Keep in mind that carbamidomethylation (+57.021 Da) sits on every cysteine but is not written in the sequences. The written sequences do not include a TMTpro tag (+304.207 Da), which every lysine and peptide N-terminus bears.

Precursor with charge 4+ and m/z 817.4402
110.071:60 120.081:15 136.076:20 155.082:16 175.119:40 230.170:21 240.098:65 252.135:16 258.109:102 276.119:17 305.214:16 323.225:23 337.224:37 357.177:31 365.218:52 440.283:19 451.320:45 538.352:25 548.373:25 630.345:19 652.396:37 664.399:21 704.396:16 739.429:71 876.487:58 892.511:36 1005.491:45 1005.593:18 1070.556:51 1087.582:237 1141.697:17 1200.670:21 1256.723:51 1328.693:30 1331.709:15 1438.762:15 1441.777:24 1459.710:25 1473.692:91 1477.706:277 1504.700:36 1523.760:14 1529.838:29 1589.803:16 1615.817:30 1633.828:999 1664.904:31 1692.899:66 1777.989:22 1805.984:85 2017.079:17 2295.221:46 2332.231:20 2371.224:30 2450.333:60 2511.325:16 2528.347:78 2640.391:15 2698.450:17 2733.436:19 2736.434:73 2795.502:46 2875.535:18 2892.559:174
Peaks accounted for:
- 1087.582: y7
- 739.429: y4
- 110.071: H immonium
- 876.487: y5
- 365.218: PPGL internal
- 1070.556: y7-NH3
- 451.320: y1
- 652.396: y3
- 538.352: y2
- 1200.670: y8
- 136.076: Y immonium
- 252.135: PPG internal
- 305.214: cleaved tag
- 1523.760: y10
Match: SSTVPPGLPVYLDLCYIPNHSNSK
Estimated probability: 90%
Modified residues: only the fixed ones | Mass error: +0.4 ppm | Intensity explained: 19% | Bond coverage: 8 of 23 | Taxon: Rattus norvegicus | Order taken from the database: S1-L14, C15-Y16, P18-N19

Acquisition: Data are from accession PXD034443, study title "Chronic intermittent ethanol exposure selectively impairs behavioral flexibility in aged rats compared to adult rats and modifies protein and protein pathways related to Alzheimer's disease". Taxonomy: Rattus norvegicus. The sample: material: hippocampus; time: young adult (8 weeks old at start); tmt mix: ethanol gavage and water gavage rats; fraction: 13. Proteins were proteolysed with trypsin. The measurements were made on Q Exactive HF.